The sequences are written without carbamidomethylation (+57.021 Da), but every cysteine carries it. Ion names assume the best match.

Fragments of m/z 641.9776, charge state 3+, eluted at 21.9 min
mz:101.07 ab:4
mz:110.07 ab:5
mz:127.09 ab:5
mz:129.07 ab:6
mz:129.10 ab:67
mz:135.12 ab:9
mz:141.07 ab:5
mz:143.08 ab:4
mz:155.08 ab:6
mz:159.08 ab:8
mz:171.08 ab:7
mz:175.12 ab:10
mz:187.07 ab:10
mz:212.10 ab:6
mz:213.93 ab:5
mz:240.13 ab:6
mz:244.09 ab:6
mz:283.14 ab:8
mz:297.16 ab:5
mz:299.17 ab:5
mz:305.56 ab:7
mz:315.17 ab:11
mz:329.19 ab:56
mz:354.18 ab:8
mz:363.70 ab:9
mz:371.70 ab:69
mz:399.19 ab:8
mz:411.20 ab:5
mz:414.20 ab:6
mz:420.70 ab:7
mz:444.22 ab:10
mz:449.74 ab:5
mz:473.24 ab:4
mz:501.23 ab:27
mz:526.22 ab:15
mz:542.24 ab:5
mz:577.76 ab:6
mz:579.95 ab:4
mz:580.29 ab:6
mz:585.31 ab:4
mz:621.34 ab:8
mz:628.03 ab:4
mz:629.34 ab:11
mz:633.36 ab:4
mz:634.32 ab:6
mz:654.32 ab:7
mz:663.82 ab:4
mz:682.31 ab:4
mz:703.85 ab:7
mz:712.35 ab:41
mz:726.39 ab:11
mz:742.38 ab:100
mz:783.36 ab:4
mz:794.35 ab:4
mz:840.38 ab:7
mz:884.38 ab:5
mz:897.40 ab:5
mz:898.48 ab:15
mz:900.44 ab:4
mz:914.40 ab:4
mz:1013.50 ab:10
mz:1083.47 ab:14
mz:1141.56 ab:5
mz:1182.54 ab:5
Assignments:
175.12: y1
329.19: y3
444.22: y4
629.34: y6
742.38: y7
371.70: y7^2
898.48: y9
449.74: y9^2
1013.50: y10
1141.56: y12
663.82: y15^2
712.35: y16^2
579.95: y19^3
187.07: b2
315.17: b3
501.23: b5
783.36: b9
840.38: b10
420.70: b10^2
1083.47: b13
542.24: b13^2
1182.54: b14
297.16: b3-H2O
354.18: b4-H2O
159.08: a2
473.24: a5
101.07: GA-CO internal
127.09: PG-CO internal
129.07: GA internal
143.08: P[+15.9949]G-CO internal
155.08: PG internal
171.08: P[+15.9949]G internal
212.10: PGG internal
244.09: GAD internal
283.14: PGGA internal
299.17: P[+15.9949]GK internal
411.20: PGGAGA internal
414.20: P[+15.9949]GKD internal
580.29: y19^3 13C
Best hit: GEKGEPGGAGADGVP[+15.9949]GKDGPR
Estimated confidence: 0.90
Competing matches: nothing close
Molecular formula: C78H126N26O31; Monoisotopic mass: 1922.9082 Da; Explained intensity: 71%; Observed mass: 1922.911 Da; Order not fixed by the main ion series: G1-E2, G4-E5, G7-A9, G16-K17, G19-P20

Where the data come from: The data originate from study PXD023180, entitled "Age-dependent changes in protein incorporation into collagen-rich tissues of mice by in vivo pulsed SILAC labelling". The biological material was derived from Mus musculus. Protein digestion was performed with trypsin. The spectra were recorded with HCD fragmentation.